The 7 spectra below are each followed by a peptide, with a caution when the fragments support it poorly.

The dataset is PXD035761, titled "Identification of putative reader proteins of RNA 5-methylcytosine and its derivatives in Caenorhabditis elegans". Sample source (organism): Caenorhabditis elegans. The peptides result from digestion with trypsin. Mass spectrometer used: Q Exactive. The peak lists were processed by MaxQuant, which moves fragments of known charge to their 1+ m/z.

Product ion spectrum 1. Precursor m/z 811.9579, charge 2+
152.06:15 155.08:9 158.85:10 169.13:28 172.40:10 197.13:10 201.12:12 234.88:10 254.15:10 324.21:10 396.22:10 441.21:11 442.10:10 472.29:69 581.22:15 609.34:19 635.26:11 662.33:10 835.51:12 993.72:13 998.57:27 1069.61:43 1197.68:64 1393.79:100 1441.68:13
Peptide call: DLPVGAAYLLHPSLR isolated at M+1 [0.99]
Labelled peaks:
internal-PV-CO: 169.13
internal-PV: 197.13
a2: 201.12
internal-PVG: 254.15
internal-PVGAA: 396.22
y4: 472.29
y5: 609.34
y7: 835.51
y8: 998.57
y9: 1069.61
y11: 1197.68
y13: 1393.79

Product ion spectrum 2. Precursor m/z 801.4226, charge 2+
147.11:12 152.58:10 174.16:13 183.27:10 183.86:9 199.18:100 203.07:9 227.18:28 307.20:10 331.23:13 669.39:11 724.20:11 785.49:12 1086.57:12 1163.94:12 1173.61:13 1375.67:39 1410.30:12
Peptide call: LLSDSN[Deamidated]GEVQNLAIK [0.85]
Labelled peaks:
y1: 147.11
a2: 199.18
internal-SD: 203.07
b2: 227.18
y3: 331.23
y6-NH3: 669.39
y7: 785.49
y10: 1086.57
y11: 1173.61
y13: 1375.67

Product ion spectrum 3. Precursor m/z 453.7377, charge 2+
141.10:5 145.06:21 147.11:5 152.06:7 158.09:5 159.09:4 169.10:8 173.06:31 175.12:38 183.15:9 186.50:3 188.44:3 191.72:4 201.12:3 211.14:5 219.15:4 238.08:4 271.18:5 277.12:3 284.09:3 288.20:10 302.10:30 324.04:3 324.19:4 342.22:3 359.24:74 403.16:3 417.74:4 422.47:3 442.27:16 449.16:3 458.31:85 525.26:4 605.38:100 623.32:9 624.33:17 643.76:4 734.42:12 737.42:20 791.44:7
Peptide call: N[Deamidated]GEFVAIR [0.99]
Labelled peaks:
a2: 145.06
y1-NH3: 158.09
b2: 173.06
y1: 175.12
y2-NH3: 271.18
internal-EF: 277.12
b3-H2O: 284.09
y2: 288.20
b3: 302.10
y3-NH3: 342.22
y3: 359.24
b4: 449.16
y4: 458.31
y5: 605.38
y6: 734.42
y7: 791.44

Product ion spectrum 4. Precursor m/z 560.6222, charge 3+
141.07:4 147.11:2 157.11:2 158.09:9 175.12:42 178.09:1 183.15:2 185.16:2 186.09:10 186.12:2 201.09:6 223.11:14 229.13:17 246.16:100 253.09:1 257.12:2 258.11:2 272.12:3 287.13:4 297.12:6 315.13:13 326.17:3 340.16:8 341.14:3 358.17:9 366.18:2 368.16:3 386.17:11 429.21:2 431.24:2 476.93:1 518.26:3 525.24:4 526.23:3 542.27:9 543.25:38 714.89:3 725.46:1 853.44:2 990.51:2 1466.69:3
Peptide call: no peptide assigned

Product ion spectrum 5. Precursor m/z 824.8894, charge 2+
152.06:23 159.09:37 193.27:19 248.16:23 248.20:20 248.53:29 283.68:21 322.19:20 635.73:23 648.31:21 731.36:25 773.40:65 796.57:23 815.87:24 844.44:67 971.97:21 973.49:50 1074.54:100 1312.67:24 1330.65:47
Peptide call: WMQQTEAGGVTHFR isolated at M+1 [0.90]
Labelled peaks:
imm(W): 159.09
y2: 322.19
y7: 773.40
precursor-NH3 2+: 815.87
y8: 844.44
y9: 973.49
y10: 1074.54
y12-H2O: 1312.67
y12: 1330.65

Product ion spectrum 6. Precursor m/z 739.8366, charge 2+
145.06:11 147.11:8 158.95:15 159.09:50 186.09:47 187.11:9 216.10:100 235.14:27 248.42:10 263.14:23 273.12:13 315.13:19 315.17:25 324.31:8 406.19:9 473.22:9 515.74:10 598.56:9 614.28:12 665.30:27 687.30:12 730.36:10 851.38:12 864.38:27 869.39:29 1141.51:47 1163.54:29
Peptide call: ANEWLASYHC[Carbamidomethyl]AR isolated at M+1 [0.70]
Labelled peaks:
imm(W): 159.09
b2: 186.09
b3: 315.13
y3: 406.19
y7: 864.38
y9: 1163.54

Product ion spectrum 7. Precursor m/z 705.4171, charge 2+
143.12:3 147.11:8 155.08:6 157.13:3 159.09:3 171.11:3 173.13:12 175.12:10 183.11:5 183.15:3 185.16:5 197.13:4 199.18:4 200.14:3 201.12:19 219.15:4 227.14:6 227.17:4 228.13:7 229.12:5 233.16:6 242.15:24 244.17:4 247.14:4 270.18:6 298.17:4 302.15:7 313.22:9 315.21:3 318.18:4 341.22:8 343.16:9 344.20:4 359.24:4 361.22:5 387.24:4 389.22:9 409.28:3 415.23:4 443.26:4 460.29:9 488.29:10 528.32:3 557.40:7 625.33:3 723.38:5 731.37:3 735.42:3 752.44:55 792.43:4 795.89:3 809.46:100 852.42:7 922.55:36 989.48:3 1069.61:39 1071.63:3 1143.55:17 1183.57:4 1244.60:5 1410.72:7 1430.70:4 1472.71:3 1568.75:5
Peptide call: AGLVFIGPPAQAIR [0.99]
Labelled peaks:
internal-GL-CO: 143.12
internal-GP: 155.08
internal-GL: 171.11
y1: 175.12
internal-VF-CO: 219.15
b3: 242.15
internal-VF: 247.14
a4: 313.22
internal-FIG: 318.18
b4: 341.22
y3: 359.24
a5: 460.29
b5: 488.29
y7: 752.44
y8-NH3: 792.43
y8: 809.46
y9: 922.55
y10: 1069.61